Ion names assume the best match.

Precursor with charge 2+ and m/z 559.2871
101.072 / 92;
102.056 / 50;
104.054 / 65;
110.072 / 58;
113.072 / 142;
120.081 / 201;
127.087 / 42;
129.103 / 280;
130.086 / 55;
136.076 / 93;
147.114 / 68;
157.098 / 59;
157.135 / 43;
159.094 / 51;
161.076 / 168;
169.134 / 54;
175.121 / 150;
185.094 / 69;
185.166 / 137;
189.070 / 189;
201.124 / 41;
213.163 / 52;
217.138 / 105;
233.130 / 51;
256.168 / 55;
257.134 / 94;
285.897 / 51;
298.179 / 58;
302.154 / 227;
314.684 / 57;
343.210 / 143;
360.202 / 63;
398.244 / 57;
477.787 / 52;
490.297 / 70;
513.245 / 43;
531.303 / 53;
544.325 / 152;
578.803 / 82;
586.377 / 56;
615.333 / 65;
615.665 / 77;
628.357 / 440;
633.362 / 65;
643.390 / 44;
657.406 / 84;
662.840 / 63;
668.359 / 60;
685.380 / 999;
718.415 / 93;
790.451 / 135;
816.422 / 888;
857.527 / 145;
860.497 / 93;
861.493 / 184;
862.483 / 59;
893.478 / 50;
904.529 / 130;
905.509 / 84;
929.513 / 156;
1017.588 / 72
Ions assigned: 685.380 [y6], 816.422 [y7], 628.357 [y5], 302.154 [b3], 189.070 [b2], 161.076 [a2], 929.513 [y8], 175.121 [y1], 104.054 [imm. M], 668.359 [y6-17], 314.684 [y5^2], 531.303 [y4], 159.094 [imm. W]
Proposed sequence: GMIMGPGLWR
Confidence: 0.99
Other candidates: none in contention
Elemental formula: C50H80N14O11S2; Precursor mass error: +2.2 ppm; Matched intensity: 46%; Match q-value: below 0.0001; Species: Acididesulfobacillus acetoxydans

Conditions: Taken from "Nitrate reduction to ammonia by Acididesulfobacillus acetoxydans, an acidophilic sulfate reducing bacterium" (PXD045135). The sample was sourced from Acididesulfobacillus acetoxydans. Sample conditions: strain: DSM 29876; material: cells; medium: anoxic basal medium with glycerol and yeast extract; time: mid-exponential phase; treatment: nitrate as electron acceptor (20 mM nitrate). The proteins had been digested by trypsin. Which instrument and fragmentation? Orbitrap Exploris 480 and HCD.